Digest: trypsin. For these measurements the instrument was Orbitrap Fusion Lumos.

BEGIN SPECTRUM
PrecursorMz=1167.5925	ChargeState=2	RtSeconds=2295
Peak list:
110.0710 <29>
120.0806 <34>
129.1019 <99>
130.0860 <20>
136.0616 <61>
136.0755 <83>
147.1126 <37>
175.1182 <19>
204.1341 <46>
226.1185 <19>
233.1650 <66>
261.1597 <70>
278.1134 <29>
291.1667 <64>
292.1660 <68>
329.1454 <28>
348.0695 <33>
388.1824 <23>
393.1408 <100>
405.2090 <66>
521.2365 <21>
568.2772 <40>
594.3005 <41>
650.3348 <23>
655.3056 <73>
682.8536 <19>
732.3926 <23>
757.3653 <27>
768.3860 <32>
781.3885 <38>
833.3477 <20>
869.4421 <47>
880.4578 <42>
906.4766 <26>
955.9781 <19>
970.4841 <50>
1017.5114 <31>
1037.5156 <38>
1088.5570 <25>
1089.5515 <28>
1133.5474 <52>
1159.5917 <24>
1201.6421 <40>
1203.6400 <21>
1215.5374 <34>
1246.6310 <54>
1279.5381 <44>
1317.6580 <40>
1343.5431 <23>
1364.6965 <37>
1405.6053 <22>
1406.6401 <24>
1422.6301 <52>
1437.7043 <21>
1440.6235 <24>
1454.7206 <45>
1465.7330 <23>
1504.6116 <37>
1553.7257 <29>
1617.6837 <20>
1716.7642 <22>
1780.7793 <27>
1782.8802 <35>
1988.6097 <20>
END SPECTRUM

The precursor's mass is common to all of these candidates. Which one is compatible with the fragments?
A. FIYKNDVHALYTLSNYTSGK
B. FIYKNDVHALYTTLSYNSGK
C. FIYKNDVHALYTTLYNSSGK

Pick B, FIYKNDVHALYTTLSYNSGK. Count the b and y ions that match: 21 for A, 25 for B and 23 for C.

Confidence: 99%
Identified fragments: 110.0710: imm. H | 120.0806: imm. F | 129.1019: y1-H2O | 130.0860: y1-NH3 | 136.0755: imm. Y | 147.1126: y1 | 204.1341: y2 | 233.1650: a2 | 261.1597: b2 | 278.1134: internal YN | 291.1667: y3 | 292.1660: internal YK | 329.1454: internal NDV | 388.1824: y4-NH3 | 405.2090: y4 | 521.2365: internal YKND | 568.2772: y5 | 650.3348: y12-H2O^2 | 655.3056: y6 | 682.8536: b11^2 | 768.3860: y7 | 781.3885: b6 | 869.4421: y8 | 880.4578: b7 | 955.9781: y17^2 | 970.4841: y9 | 1017.5114: b8 | 1037.5156: y18^2 | 1088.5570: b9 | 1089.5515: b9 iso1 | 1133.5474: y10 | 1201.6421: b10 | 1246.6310: y11 | 1317.6580: y12 | 1364.6965: b11 | 1437.7043: y13-NH3 | 1454.7206: y13 | 1465.7330: b12 | 1782.8802: y16